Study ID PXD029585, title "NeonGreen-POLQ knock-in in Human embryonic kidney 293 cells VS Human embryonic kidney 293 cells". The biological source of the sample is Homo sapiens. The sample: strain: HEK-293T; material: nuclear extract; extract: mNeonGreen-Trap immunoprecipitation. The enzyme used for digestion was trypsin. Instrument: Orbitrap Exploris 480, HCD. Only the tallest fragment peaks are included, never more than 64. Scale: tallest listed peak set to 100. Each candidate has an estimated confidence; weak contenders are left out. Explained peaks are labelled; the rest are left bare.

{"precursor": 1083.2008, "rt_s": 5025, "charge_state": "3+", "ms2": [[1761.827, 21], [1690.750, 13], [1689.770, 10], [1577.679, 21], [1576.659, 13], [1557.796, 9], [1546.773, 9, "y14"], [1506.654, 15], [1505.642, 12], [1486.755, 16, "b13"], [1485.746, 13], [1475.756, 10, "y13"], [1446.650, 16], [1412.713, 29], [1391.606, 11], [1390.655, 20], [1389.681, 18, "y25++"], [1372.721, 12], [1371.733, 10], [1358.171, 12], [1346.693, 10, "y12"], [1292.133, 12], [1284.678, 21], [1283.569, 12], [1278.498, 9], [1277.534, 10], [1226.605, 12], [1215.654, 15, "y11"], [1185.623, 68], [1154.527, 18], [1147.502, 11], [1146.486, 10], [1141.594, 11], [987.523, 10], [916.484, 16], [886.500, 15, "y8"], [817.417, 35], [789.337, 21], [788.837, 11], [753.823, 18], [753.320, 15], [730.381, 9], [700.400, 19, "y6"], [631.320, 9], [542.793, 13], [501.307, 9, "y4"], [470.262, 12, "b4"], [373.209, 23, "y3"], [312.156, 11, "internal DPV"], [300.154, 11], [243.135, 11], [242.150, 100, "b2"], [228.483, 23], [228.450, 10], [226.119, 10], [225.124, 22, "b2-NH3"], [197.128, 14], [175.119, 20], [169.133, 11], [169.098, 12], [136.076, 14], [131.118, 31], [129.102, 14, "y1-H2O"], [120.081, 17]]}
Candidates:
1. LQIDPVM(ox)AETLQMSQAEMSELSVAQKPEK (confidence 45%)
2. LQIDPVMAETLQM(ox)SQAEMSELSVAQKPEK (confidence 45%)
Probable second peptide in the scan: FSDNYYRAEMIDALANSVTPAVSVNNEVR, 3+, precursor 1082.52. Ions: y1 = 175.12 | y5 = 631.32 | y6 = 730.38 | y7 = 817.42 | y8 = 916.48 | y9 = 987.52 | b9 = 1146.49 | y11 = 1185.62 | b10 = 1277.53 | y13 = 1371.73 | b12 = 1505.64 | b14 = 1689.77